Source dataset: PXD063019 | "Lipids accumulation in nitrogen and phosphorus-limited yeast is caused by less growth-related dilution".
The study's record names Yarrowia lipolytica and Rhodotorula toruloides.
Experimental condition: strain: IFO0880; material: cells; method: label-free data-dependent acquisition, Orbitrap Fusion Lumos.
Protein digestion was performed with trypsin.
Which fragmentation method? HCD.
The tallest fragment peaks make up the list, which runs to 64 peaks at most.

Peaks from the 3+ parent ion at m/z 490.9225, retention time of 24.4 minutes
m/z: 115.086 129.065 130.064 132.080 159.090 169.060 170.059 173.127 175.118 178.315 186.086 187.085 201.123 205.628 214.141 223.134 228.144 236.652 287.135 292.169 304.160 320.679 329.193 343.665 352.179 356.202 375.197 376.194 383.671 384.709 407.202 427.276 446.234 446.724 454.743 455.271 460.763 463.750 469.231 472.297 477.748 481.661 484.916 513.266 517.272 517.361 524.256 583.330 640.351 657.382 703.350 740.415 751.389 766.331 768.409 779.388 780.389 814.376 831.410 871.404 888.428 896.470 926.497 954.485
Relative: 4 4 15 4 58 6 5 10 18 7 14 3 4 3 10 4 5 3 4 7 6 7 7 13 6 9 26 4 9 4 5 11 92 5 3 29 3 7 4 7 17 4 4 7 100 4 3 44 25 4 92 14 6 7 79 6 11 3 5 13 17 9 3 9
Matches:
1) ARQVQGQWAAAER, probability 99%
Mods: none
Molecular formula: C62H99N23O19
Calculated mass: 1469.7488 Da
Precursor mass error: -2.1 ppm
Explained intensity: 82%
Cleavages seen: 11 of 12
Labelled peaks:
159.090  immonium W
175.118  y1
186.086  QG internal
228.144  b2
287.135  y2-NH3
292.169  b5^2
304.160  y2
320.679  b6^2
343.665  y6-NH3^2
352.179  y6^2
356.202  b3
375.197  y3
376.194  b7-NH3^2
384.709  b7^2
407.202  y7-H2O^2
427.276  a4
446.234  y4
455.271  b4
469.231  b8-NH3^2
477.748  b8^2
484.916  precursor-H2O^3
513.266  b9^2
517.272  y5
583.330  b5
640.351  b6
703.350  y6
740.415  a7
751.389  b7-NH3
768.409  b7
814.376  y7-NH3
831.410  y7
871.404  y8-NH3
888.428  y8
926.497  a8
954.485  b8